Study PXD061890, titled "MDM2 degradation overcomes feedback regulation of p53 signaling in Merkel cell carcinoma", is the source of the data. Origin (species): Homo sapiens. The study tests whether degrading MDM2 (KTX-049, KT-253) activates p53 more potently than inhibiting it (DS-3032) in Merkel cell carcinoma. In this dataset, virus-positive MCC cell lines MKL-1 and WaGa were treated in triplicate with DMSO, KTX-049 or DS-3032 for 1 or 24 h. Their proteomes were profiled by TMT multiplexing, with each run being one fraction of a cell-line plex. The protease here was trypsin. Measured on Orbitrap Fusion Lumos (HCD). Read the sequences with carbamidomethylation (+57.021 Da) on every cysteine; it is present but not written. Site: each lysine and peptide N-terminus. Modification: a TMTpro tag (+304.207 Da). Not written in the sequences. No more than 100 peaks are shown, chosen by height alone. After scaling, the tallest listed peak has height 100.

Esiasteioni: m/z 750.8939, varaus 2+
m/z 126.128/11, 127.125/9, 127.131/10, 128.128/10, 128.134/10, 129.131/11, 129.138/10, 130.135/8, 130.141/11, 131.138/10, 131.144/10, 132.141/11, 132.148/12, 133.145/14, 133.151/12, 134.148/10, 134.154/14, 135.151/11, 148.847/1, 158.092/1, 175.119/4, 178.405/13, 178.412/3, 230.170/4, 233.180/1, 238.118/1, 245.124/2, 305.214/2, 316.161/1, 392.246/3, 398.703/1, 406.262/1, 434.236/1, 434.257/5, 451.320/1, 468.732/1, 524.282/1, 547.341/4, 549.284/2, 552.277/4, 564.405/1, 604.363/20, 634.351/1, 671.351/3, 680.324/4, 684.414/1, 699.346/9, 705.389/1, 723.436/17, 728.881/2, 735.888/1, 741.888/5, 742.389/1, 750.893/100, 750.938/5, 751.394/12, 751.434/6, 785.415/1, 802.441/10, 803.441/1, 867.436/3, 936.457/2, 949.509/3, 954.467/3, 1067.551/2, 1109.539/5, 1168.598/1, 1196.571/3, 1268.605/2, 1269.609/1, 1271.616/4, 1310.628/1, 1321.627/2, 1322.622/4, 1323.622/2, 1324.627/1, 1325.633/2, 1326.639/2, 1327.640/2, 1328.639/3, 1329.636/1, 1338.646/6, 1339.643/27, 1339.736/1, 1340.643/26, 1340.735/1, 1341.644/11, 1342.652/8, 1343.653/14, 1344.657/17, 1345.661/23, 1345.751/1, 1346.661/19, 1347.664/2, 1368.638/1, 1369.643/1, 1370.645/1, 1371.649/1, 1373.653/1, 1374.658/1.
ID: SCFPASLTASR, 99%
Formula: C58[13C]7H106N16[15N]2O20S; Share of listed intensity explained: 56%; Cleavages seen: 9 of 10; Species: Homo sapiens; Residues the ladder does not order: A9-S10
Annotated peaks: 126.128 = reporter, 127.125 = reporter, 127.131 = reporter, 128.128 = reporter, 128.134 = reporter, 129.131 = reporter, 129.138 = reporter, 130.135 = reporter, 130.141 = reporter, 131.138 = reporter, 131.144 = reporter, 132.141 = reporter, 132.148 = reporter, 133.145 = reporter, 133.151 = reporter, 134.148 = reporter, 134.154 = reporter, 135.151 = reporter, 158.092 = y1-17, 175.119 = y1, 245.124 = y2-17, 305.214 = intact tag, 316.161 = y3-17, 392.246 = b1, 434.236 = y4, 524.282 = a2, 552.277 = b2, 634.351 = y6, 671.351 = a3, 699.346 = b3, 705.389 = y7, 741.888 = prec-18^2+, 742.389 = prec-18^2+ 13C, 750.893 = prec^2+, 751.394 = prec^2+ 13C, 785.415 = y8-17, 802.441 = y8, 803.441 = y8 13C, 867.436 = b5, 936.457 = b6-18, 949.509 = y9, 954.467 = b6, 1067.551 = b7, 1109.539 = y10, 1168.598 = b8